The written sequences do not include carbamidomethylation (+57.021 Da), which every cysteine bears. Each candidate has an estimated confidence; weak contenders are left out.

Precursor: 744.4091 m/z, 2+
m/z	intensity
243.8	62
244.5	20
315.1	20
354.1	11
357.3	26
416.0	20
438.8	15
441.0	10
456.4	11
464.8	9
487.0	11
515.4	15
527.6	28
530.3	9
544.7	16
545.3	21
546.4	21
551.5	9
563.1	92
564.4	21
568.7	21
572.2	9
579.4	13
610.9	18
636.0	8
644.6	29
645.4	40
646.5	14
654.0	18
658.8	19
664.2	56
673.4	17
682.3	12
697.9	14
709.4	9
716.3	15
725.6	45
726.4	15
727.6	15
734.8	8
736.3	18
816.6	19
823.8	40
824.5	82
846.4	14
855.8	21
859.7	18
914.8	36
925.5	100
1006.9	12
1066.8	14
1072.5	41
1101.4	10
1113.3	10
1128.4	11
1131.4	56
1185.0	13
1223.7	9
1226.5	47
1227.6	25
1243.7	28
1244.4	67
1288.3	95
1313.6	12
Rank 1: AQDTFTPISAVIPK (confidence 0.99)
Modified residues: none | Elemental formula: C68H110N16O21 | Calculated mass: 1486.8031 Da | Bonds covered: 8 of 13 | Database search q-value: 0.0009
Peak assignments:
m/z 357.3: y3 +IPK
m/z 456.4: y4 +V
m/z 824.5: y8
m/z 925.5: y9 +T
m/z 1072.5: y10 +F
m/z 1288.3: y12 +DT
m/z 315.1: b3 +AQD
m/z 416.0: b4 +T
m/z 563.1: b5 +F
m/z 664.2: b6 +T
m/z 1131.4: b11
m/z 1244.4: b12 +I
m/z 1113.3: b11-18
m/z 1226.5: b12-18
m/z 1227.6: b12-18+i

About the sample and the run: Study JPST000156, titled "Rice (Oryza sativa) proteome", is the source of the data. Taxon: Oryza sativa. Sample conditions: material: undifferentiated cultured cells; extract: tryptic digest; fraction: SCX fraction 2. Proteins were subjected to digestion with trypsin. Instrument of acquisition: LTQ Orbitrap. Low-resolution MS/MS; allow 0.5 m/z on fragment masses.